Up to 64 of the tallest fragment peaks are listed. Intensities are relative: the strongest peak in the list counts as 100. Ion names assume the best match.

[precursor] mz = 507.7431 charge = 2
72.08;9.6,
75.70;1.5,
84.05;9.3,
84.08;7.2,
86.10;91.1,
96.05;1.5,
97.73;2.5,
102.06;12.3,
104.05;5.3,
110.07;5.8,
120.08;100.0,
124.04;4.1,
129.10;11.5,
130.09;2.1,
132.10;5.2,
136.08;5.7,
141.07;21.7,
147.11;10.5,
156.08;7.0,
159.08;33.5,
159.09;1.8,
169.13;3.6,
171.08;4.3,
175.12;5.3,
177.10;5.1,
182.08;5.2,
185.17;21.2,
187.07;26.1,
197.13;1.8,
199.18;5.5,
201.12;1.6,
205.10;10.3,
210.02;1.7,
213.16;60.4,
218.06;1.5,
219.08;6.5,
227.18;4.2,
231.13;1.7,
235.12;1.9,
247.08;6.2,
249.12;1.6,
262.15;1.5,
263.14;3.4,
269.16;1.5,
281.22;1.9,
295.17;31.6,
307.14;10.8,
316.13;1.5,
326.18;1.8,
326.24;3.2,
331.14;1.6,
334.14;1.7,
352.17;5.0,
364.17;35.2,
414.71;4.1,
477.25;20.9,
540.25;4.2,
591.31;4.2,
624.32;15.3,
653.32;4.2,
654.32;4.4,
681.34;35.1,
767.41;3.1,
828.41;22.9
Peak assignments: 147.11 [y1 +K]; 307.14 [y2 +C[Carbamidomethyl]]; 364.17 [y3 +G]; 477.25 [y4 +I]; 624.32 [y5 +F]; 681.34 [y6 +G]; 828.41 [y7 +F]; 414.71 [y7^2]; 187.07 [b2 +GE]; 334.14 [b3 +F]; 129.10 [y1-18]; 130.09 [y1-17]; 316.13 [b3-18]; 159.08 [a2]; 177.10 [int. FG-28]; 205.10 [int. FG]; 218.06 [int. GC[Carbamidomethyl]]; 331.14 [int. IGC[Carbamidomethyl]]; 352.17 [int. FGF]; 84.05 [imm. E-18]; 84.08 [imm. K-17]; 86.10 [imm. L/I]; 102.06 [imm. E]; 120.08 [imm. F]
Top candidate: GEFGFIGC[Carbamidomethyl]K
Probability: 99%
Source protein: Fascin (NEMVEDRAFT_v1g182068, A7RUD3)
Neutral mass: 1013.472 Da

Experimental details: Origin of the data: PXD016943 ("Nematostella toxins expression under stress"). This one is from Nematostella vectensis. The sample: material: whole polyps (3 females pooled); strain: North Carolina population; treatment: control (20 °C, normal conditions). Proteins were digested with trypsin. The instrument in this experiment was Q Exactive; ions were fragmented by HCD.